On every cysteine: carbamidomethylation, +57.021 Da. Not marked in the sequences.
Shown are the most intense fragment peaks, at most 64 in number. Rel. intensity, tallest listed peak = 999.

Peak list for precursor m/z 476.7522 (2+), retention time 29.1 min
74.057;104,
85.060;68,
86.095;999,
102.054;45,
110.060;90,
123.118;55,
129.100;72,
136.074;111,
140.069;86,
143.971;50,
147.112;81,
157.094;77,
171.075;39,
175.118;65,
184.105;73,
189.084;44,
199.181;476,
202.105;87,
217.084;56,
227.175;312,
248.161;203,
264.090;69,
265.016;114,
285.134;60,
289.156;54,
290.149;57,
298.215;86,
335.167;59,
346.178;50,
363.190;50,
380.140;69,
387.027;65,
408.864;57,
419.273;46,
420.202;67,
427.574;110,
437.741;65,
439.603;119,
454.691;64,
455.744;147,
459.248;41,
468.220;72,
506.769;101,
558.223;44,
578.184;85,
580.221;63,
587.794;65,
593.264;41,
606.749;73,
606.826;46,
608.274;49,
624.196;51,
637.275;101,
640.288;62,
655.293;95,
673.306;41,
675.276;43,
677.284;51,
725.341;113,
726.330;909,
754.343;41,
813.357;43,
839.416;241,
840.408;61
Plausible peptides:
1. ILAEYDTK 0.99
Chemical formula: C43H69N9O15
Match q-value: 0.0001
Protein: DNA-directed RNA polymerase (rpoB'', I3R1G0)
Species: Haloferax mediterranei
Precursor neutral mass: 951.490 Da
Labelled peaks:
74.057;104 = n/a,
85.060;68 = n/a,
86.095;999 = immonium L/I,
102.054;45 = immonium E,
110.060;90 = n/a,
123.118;55 = n/a,
129.100;72 = n/a,
136.074;111 = immonium Y,
140.069;86 = n/a,
143.971;50 = n/a,
147.112;81 = y_1,
157.094;77 = n/a,
171.075;39 = n/a,
175.118;65 = n/a,
184.105;73 = n/a,
189.084;44 = n/a,
199.181;476 = a_2,
202.105;87 = n/a,
217.084;56 = internal DT,
227.175;312 = b_2,
248.161;203 = y_2,
264.090;69 = n/a,
265.016;114 = n/a,
285.134;60 = n/a,
289.156;54 = n/a,
290.149;57 = n/a,
298.215;86 = b_3,
335.167;59 = n/a,
346.178;50 = n/a,
363.190;50 = y_3,
380.140;69 = n/a,
387.027;65 = n/a,
408.864;57 = n/a,
419.273;46 = n/a,
420.202;67 = n/a,
427.574;110 = n/a,
437.741;65 = n/a,
439.603;119 = n/a,
454.691;64 = n/a,
455.744;147 = n/a,
459.248;41 = n/a,
468.220;72 = n/a,
506.769;101 = n/a,
558.223;44 = n/a,
578.184;85 = n/a,
580.221;63 = n/a,
587.794;65 = n/a,
593.264;41 = n/a,
606.749;73 = n/a,
606.826;46 = n/a,
608.274;49 = n/a,
624.196;51 = n/a,
637.275;101 = y_5-H2O,
640.288;62 = n/a,
655.293;95 = y_5,
673.306;41 = n/a,
675.276;43 = n/a,
677.284;51 = n/a,
725.341;113 = n/a,
726.330;909 = y_6,
754.343;41 = n/a,
813.357;43 = n/a,
839.416;241 = y_7,
840.408;61 = n/a

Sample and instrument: Organism(s): Haloferax mediterranei ATCC 33500. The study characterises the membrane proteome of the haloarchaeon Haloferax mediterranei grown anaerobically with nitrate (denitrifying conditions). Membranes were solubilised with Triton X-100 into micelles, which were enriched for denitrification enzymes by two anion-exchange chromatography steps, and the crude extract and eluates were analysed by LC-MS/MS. Protease used: trypsin. Dissociation method: CID.